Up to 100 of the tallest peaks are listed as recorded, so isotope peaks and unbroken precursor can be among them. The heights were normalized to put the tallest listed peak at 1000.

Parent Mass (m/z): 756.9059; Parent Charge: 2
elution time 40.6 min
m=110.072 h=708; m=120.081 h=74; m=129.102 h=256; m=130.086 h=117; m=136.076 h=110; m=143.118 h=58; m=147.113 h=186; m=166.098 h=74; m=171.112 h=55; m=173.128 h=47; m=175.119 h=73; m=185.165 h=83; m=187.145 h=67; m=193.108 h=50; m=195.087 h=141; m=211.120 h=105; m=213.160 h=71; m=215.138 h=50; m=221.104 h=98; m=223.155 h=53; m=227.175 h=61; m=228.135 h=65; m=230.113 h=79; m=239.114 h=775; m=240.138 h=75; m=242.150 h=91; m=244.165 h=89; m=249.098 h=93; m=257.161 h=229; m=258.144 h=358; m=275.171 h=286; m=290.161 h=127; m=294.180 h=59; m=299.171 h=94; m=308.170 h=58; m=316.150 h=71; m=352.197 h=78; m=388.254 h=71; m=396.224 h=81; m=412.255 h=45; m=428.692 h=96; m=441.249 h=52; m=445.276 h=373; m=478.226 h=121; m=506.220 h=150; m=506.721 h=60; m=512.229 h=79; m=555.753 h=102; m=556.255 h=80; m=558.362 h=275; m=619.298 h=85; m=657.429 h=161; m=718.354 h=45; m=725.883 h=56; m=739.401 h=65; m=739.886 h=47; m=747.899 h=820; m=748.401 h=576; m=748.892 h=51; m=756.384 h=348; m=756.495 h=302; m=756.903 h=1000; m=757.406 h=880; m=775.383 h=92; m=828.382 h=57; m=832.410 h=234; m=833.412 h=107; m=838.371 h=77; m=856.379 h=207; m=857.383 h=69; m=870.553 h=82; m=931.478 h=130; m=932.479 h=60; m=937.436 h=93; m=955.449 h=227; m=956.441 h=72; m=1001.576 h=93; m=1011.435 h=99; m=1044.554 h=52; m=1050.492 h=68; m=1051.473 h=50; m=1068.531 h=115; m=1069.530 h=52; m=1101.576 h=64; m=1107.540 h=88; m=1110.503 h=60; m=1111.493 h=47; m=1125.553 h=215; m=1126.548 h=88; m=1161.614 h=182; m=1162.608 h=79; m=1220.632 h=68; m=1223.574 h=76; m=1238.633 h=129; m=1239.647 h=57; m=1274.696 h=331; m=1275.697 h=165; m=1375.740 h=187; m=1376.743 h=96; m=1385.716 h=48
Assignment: HTLC(+57.02)MNVVLGIQK (99%)
Precursor error: +1.3 ppm
Matched intensity: 72%
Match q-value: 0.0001
Source protein: Uncharacterized protein (PSYICH_LOCUS9930, A0A9P0CXQ2)
Species: Psylliodes chrysocephalus
Observed mass: 1511.797 Da
Identified fragments: 110.072 imm(H); 129.102 y1-H2O; 130.086 y1-NH3; 143.118 int. LG-CO; 147.113 y1; 171.112 int. LG; 185.165 int. VL-CO; 187.145 int. TL-CO; 211.120 a2; 213.160 int. VL; 215.138 int. TL; 221.104 b2-H2O; 239.114 b2; 242.150 int. IQ; 257.161 y2-H2O; 258.144 y2-NH3; 275.171 y2; 299.171 int. GIQ; 352.197 b3; 388.254 y3; 412.255 int. LGIQ; 428.692 b7++; 445.276 y4; 478.226 b8++; 512.229 b4; 558.362 y5; 657.429 y6; 747.899 parent-H2O++; 748.401 parent-H2O++ isotope; 756.903 parent++; 757.406 parent++ isotope; 828.382 a7; 838.371 b7-H2O; 856.379 b7; 857.383 b7 isotope; 937.436 b8-H2O; 955.449 b8; 1001.576 y9; 1068.531 b9; 1069.530 b9 isotope; 1107.540 b10-H2O; 1125.553 b10; 1126.548 b10 isotope; 1161.614 y10; 1162.608 y10 isotope; 1220.632 b11-H2O; 1238.633 b11; 1239.647 b11 isotope; 1274.696 y11; 1275.697 y11 isotope; 1375.740 y12; 1376.743 y12 isotope

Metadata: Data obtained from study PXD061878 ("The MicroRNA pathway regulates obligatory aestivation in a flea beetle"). Derived from Psylliodes chrysocephalus. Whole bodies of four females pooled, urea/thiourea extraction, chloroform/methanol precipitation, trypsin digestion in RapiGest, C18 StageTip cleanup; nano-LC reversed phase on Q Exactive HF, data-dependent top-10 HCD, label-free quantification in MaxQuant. The sample: material: whole body, adult females (pool of 4). Proteolytic enzyme: trypsin. The peptide ions were fragmented by HCD.